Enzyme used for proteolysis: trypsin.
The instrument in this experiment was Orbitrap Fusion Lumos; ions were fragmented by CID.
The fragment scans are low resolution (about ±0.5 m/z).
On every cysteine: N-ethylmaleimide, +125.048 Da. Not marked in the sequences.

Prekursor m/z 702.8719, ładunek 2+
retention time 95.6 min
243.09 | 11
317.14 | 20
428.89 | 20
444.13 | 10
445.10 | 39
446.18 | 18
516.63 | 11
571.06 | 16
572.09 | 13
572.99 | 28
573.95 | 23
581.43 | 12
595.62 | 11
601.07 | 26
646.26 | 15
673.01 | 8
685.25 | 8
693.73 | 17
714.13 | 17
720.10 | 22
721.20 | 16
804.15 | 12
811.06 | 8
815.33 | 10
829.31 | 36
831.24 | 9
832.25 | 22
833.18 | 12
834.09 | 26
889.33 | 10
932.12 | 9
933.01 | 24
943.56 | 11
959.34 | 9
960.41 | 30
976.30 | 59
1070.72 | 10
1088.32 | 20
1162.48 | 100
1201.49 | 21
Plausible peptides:
* LEGEFDLNGILGK (99%)
Molecular formula: C63H101N15O21 | Monoisotopic mass: 1403.7296 Da | Precursor mass error: -0.3 ppm | Explained intensity: 49% | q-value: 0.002 | Residues whose order the peaks leave open: G3-E4, N8-I10, G12-K13
Peak identities:
mz,ion
243.09,b2
317.14,y3
428.89,b4
601.07,y6
646.26,y12^2
673.01,b6-H2O
693.73,precursor-H2O^2
714.13,y7
804.15,b7
829.31,y8
959.34,y9-NH3
976.30,y9
1088.32,b10
1162.48,y11
1201.49,b11